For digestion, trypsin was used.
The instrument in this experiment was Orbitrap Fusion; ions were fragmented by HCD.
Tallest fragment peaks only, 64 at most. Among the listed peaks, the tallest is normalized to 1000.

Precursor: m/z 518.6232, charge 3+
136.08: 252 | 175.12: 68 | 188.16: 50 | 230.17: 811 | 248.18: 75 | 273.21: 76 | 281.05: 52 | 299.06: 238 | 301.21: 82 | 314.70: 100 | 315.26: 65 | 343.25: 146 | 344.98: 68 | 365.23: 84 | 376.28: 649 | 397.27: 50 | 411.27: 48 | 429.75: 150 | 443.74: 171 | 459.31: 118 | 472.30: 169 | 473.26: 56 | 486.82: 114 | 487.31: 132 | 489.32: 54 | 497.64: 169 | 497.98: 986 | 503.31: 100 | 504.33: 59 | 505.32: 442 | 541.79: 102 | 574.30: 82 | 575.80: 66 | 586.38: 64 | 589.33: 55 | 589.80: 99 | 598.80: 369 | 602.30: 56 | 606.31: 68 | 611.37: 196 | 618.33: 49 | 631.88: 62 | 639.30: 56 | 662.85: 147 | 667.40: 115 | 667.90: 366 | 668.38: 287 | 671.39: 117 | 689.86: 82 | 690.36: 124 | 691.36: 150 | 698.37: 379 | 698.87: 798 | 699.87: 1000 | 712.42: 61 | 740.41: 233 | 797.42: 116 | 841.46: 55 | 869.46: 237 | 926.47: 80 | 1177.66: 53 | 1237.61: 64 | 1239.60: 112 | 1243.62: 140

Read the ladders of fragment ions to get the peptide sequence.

The neutral mass is 1552.848 Da for the 3+ precursor at m/z 518.6232.

The y series is read from the C-terminus and starts from water plus a proton (19.018):
y1 376.28: +357.26 = K(+229.16)
y2 505.32: +129.04 = E
y3 668.38: +163.06 = Y
y4 797.42: +129.04 = E
y5 926.47: +129.05 = E
From the final y ion to the whole peptide (MH+): 627.39 = an open gap

From a start of one proton (1.007), the b ions read from the N-terminal end:
b1 343.25: +342.24 = L/I with the terminal +229.16
b2 472.30: +129.05 = E

Joining the ladders at b 472.30 and y 926.47: 156.09 = R

Sequence matched: (tmt)-IEREEYEK(tmt) (theoretical mass 1552.850 Da). The masses do not tell L from I, so that choice is not read from the ladders.

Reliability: almost certain
Interpreted peaks: 230.17 = whole tag, 376.28 = y1+, 505.32 = y2+, 668.38 = y3+, 136.08 = imm Y, 869.46 = b5-NH3+, 740.41 = b4-NH3+, 611.37 = b3-NH3+, 443.74 = b5++, 472.30 = b2+, 343.25 = b1+, 487.31 = y2-H2O+, 797.42 = y4+, 541.79 = y6++, 314.70 = b3++, 589.80 = b7++, 926.47 = y5+, 606.31 = y7++, 315.26 = a1+